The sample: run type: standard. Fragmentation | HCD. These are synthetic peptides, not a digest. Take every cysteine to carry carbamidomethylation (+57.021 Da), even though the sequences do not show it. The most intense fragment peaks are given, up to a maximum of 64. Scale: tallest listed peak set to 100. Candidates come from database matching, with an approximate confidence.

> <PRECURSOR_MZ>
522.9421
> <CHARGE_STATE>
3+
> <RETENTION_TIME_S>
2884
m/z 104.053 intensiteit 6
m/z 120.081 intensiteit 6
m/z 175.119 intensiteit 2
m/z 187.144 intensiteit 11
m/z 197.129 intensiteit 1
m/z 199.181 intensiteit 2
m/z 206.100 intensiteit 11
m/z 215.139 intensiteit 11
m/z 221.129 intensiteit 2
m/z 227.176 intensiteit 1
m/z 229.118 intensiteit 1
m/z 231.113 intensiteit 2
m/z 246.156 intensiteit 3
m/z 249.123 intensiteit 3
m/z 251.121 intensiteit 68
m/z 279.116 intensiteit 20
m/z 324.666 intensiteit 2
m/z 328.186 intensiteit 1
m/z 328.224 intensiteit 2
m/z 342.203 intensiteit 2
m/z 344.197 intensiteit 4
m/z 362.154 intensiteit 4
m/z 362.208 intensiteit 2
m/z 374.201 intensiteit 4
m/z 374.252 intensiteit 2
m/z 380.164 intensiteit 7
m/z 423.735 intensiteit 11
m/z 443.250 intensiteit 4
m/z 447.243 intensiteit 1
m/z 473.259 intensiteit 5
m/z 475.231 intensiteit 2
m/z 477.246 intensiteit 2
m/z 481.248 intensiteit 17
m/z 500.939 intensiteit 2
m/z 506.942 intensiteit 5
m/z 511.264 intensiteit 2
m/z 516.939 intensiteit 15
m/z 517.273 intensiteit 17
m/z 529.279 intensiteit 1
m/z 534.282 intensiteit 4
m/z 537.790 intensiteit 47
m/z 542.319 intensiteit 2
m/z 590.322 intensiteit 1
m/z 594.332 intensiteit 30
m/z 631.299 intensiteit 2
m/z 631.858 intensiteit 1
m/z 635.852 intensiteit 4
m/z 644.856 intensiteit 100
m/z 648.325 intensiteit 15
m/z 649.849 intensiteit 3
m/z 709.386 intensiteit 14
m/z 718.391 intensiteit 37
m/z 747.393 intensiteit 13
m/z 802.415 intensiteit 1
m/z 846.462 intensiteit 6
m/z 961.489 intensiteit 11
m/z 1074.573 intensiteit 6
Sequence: MFTLLDVVNCKAR
Match confidence: high, 99%
Mods: only the fixed ones
Elemental formula: C68H115N19O19S2
Calculated monoisotopic mass: 1565.8058 Da
Share of listed intensity explained: 93%
Bond coverage: 12 of 12
Measured neutral mass: 1565.804 Da
Residues the ladder does not order: none
Peak assignments: immonium M at 104.053 | immonium F at 120.081 | y1 at 175.119 | int TL-CO at 187.144 | int TL-H2O at 197.129 | int LL-CO at 199.181 | int TL at 215.139 | int FT-CO at 221.129 | int LL at 227.176 | int LD at 229.118 | int FT-H2O at 231.113 | y2 at 246.156 | int FT at 249.123 | a2 at 251.121 | b2 at 279.116 | y5^2 at 324.666 | int LDV at 328.186 | int TLL at 328.224 | int LLD at 342.203 | int FTL-H2O at 344.197 | b3-H2O at 362.154 | int FTL at 362.208 | y6^2 at 374.201 | y3 at 374.252 | b3 at 380.164 | y7^2 at 423.735 | int TLLD at 443.250 | y8^2 at 481.248 | parent-H2O^3 at 516.939 | parent-NH3^3 at 517.273 | y9-NH3^2 at 529.279 | y4 at 534.282 | y9^2 at 537.790 | y10^2 at 594.332 | y5-NH3 at 631.299 | y11-H2O^2 at 635.852 | y11^2 at 644.856 | y5 at 648.325 | y12-H2O^2 at 709.386 | y12^2 at 718.391 | y6 at 747.393 | b7-H2O at 802.415 | y7 at 846.462 | y8 at 961.489 | y9 at 1074.573